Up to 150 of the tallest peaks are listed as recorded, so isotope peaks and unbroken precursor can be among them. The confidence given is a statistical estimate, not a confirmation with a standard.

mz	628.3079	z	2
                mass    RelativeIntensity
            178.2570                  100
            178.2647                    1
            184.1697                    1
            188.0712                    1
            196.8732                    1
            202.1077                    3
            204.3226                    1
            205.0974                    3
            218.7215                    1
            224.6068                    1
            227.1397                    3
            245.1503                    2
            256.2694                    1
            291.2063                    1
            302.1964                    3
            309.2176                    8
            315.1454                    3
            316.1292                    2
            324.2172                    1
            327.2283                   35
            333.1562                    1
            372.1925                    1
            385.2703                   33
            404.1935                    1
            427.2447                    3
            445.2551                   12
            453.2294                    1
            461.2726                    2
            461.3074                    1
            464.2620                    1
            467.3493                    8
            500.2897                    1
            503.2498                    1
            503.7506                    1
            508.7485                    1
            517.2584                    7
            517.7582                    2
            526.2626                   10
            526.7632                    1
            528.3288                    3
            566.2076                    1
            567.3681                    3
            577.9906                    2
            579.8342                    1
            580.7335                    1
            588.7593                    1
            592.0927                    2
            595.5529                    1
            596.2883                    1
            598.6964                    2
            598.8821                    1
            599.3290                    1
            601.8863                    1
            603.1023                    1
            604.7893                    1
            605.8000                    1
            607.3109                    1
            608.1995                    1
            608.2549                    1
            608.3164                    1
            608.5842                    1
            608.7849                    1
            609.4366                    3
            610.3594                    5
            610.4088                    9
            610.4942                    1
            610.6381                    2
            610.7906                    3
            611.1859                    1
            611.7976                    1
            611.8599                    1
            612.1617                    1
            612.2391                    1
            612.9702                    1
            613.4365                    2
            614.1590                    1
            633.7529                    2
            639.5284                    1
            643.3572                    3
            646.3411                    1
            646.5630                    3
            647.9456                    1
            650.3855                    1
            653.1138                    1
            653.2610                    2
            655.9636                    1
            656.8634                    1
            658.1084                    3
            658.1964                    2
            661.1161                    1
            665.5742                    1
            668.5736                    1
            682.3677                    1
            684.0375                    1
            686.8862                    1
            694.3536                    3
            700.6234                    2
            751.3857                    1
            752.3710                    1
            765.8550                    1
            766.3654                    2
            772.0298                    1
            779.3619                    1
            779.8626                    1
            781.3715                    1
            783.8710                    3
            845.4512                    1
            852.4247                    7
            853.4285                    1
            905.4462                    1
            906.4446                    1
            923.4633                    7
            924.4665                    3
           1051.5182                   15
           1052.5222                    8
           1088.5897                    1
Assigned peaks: 205.0974 = y1+; 315.1454 = y2-H2O+; 316.1292 = y2-NH3+; 333.1562 = y2+; 404.1935 = y3+; 453.2294 = b9-H2O++; 517.2584 = b10-H2O++; 517.7582 = b10-H2O++ isotope; 526.2626 = b10++; 526.7632 = b10++ isotope; 694.3536 = b6+; 852.4247 = b8+; 853.4285 = b8+ isotope; 905.4462 = b9-H2O+; 906.4446 = b9-H2O+ isotope; 923.4633 = b9+; 924.4665 = b9+ isotope; 1051.5182 = b10+; 1052.5222 = b10+ isotope
ID: VTLHDQGTAQW - 0.99
Mods: none
Formula: C55H82N16O18
Bonds covered: 4 of 10
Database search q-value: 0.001
Residues the ladder does not order: V1-Q6, G7-T8

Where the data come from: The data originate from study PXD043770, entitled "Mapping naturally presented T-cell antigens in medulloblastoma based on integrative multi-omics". Taxonomy: Homo sapiens. Experimental condition: material: brain tumor tissue; clinical group: medulloblastoma; extract: HLA class I immunoprecipitation (W6/32). Protease digestion: not performed. The mass spectrometer used was Orbitrap Fusion Lumos, with CID as the fragmentation method.